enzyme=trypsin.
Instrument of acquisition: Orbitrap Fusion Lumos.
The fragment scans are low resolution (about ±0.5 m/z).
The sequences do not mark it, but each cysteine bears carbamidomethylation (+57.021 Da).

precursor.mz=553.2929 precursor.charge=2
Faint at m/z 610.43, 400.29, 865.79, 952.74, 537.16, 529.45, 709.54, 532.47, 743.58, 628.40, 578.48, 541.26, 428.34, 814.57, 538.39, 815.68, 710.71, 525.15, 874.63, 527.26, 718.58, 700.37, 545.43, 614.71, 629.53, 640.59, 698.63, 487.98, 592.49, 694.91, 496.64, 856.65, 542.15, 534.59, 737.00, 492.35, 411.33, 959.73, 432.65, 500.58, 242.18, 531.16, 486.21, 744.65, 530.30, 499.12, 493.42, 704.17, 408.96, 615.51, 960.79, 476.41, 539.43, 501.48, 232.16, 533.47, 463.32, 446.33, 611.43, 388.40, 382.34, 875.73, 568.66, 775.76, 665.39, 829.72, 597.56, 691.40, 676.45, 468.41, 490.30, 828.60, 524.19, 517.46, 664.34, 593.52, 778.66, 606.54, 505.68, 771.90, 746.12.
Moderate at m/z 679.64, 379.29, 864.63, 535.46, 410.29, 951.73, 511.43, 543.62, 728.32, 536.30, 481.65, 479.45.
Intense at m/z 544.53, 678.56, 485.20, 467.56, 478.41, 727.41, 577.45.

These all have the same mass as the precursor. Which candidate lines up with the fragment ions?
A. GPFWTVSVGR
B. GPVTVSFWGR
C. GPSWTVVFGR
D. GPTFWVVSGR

The answer is C, GPSWTVVFGR.

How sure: high, 99%
Fragment assignments:
y3	379.29
y4	478.41
y5	577.45
y6	678.56
y7	864.63
y8	951.73
b3	242.18
b4	428.34
b5	529.45
b6	628.40
b7	727.41
b8	874.63
y8-18^2	467.56
b4-18	410.29
b5-18	511.43
b6-18	610.43
b7-18	709.54
b8-18	856.65
a4	400.29
precursor-18^2	544.53
b4-18 13C	411.33
y4 13C	479.45
y5 13C	578.48
b6-18 13C	611.43
y6 13C	679.64
b7 13C	728.32
y7 13C	865.79
b8 13C	875.73
y8 13C	952.74